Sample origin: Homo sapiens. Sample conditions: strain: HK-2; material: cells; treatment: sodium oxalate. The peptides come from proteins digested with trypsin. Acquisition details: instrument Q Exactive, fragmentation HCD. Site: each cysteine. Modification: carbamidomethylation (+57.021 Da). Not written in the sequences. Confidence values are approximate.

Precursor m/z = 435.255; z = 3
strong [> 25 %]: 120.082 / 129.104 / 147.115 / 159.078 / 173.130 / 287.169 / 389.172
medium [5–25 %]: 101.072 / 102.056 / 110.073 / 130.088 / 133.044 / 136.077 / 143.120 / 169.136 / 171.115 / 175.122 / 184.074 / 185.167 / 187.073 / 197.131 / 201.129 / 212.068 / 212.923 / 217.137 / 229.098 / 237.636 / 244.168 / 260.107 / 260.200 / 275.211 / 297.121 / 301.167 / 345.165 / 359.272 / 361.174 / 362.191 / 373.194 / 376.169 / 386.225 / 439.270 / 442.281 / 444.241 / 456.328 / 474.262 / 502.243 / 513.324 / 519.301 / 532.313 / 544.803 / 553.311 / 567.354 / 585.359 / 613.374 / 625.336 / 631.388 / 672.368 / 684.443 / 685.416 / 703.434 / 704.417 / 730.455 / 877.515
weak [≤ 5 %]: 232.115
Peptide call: GGHHIVALCVLK
Reliability: 0.99
Modified residues: only the fixed ones | Elemental formula: C58H98N18O14S | Theoretical neutral mass: 1302.7231 Da | Bonds covered: 7 of 11 | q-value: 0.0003 | Observed mass: 1302.743 Da | Termini: one end was not made by the enzyme | Stretches of unproven order: G1-H4, I5-V6
Peak labels:
- y1, 147.115
- y2, 260.200
- y3, 359.272
- y4, 519.301
- y6, 703.434
- b4, 389.172
- b6++, 301.167
- b7, 672.368
- y1-H2O, 129.104
- y1-NH3, 130.088
- a4, 361.174
- imm. H, 110.073
- imm. C(cam), 133.044